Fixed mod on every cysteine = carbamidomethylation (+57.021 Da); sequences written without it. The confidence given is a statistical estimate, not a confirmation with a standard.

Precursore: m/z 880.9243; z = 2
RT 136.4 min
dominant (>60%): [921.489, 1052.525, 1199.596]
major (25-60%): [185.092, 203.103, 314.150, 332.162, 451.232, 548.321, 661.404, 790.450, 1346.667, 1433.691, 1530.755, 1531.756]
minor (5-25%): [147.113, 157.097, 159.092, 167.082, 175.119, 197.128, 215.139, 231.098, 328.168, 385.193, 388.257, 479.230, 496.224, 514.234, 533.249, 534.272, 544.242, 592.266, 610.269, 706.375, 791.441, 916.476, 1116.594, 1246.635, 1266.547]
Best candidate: TEPSFFMMELPIYR
Certainty: 99%
Modified residues: none | Monoisotopic mass: 1759.8314 Da | Precursor error: +1.5 ppm | Intensity explained: 79% | Backbone bonds with an ion: 10 of 13 | Order taken from the database: T1-E2, P11-Y13
Annotation: 175.12 [y1]; 548.32 [y4]; 661.40 [y5]; 790.45 [y6]; 921.49 [y7]; 1052.53 [y8]; 1199.60 [y9]; 1346.67 [y10]; 1433.69 [y11]; 1530.76 [y12]; 231.10 [b2]; 544.24 [b5-H2O]; 203.10 [a2]; 157.10 [int. PS-CO]; 167.08 [int. PS-H2O]; 185.09 [int. PS]; 314.15 [int. PSF-H2O]; 332.16 [int. PSF]; 479.23 [int. PSFF]; 610.27 [int. PSFFM]; 1531.76 [y12 M+1]

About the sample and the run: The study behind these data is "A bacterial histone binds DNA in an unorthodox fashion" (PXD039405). The sample: organism: Bdellovibrio bacteriovorus; material: cells; extract: whole cell extract; method: Q Exactive, HCD, 120 min gradient. Proteolysis was carried out with trypsin. Which fragmentation method? HCD.